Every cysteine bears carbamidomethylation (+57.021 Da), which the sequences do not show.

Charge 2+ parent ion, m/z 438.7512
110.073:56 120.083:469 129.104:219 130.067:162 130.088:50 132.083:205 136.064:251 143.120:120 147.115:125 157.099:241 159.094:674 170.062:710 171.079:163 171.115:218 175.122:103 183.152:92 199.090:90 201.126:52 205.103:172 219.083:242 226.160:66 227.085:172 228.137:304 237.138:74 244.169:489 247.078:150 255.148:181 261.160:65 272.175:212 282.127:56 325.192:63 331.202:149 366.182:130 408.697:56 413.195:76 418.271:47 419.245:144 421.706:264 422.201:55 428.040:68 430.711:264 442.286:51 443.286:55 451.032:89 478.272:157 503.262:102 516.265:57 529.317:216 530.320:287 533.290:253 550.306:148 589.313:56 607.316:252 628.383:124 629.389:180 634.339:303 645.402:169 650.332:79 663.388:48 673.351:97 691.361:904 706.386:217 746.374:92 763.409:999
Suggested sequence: IGVEFSPK
Reliability: confident, 99%
Other contenders: none found
Modified residues: none; Chemical formula: C41H65N9O12; Matched intensity: 28%; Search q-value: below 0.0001; Organism: Carnobacterium divergens; Stretches of unproven order: none
Assigned peaks: 120.083 immonium F; 129.104 y1-H2O; 130.088 y1-NH3; 143.120 a2; 147.115 y1; 171.115 b2; 226.160 y2-H2O; 244.169 y2; 331.202 y3; 478.272 y4; 607.316 y5; 706.386 y6; 763.409 y7
Probably co-isolated: WGTNFPR, charge 2, m/z 439.23; its peaks: 175.122 y1; 272.175 y2; 419.245 y3; 533.290 y4; 634.339 y5; 691.361 y6

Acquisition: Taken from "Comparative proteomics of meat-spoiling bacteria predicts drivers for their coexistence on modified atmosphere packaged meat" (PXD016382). Conditions of this sample: material: bacterial cells; medium: meat simulation medium; time: exponential growth phase. The peptides come from proteins digested with trypsin. Tandem mass spectra were obtained on Q Exactive HF-X by means of HCD fragmentation.